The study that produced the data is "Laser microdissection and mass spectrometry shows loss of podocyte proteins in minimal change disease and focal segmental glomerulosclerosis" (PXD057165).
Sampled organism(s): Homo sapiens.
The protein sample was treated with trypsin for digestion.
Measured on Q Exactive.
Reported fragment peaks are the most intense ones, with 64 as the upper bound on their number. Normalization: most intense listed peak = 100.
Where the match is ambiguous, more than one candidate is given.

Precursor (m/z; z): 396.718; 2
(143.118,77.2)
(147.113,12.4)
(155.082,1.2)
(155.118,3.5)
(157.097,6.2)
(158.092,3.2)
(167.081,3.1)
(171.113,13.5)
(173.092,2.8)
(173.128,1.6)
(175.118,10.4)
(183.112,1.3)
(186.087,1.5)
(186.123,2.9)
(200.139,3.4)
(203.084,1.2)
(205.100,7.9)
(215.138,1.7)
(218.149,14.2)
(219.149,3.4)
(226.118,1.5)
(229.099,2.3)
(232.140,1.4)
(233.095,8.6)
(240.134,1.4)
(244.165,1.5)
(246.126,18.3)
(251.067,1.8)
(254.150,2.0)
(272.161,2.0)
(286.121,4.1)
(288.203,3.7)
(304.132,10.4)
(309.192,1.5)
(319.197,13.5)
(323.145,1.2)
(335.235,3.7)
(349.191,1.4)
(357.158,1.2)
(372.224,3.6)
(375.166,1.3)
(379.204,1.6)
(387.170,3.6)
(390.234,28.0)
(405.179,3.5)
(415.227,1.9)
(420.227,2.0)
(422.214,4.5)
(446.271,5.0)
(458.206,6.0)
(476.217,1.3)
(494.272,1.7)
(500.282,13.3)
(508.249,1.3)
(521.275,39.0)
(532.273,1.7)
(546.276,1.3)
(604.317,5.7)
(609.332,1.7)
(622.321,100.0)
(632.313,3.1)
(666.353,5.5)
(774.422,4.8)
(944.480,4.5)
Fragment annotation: y1 +K 147.11 | y2 +A 218.15 | y3 +T 319.20 | y4 +A 390.23 | y5 +M 521.28 | y6 +T 622.32 | b2 +GI 171.11 | b3 +T 272.16 | y2-H2O 200.14 | y4-H2O 372.22 | y6-H2O 604.32 | b3-H2O 254.15 | a2 143.12 | a3 244.17 | int AT-H2O 155.08 | int AT 173.09 | int MA 203.08 | int TM-CO 205.10 | int IT 215.14 | int TM 233.10 | int TMA-H2O 286.12 | int TMA 304.13 | int TMAT 405.18
ID: GITMATAK (99%)
Chemical formula: C33H61N9O11S
Calculated mass: 791.4211 Da
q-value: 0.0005
Residues the ladder does not order: G1-I2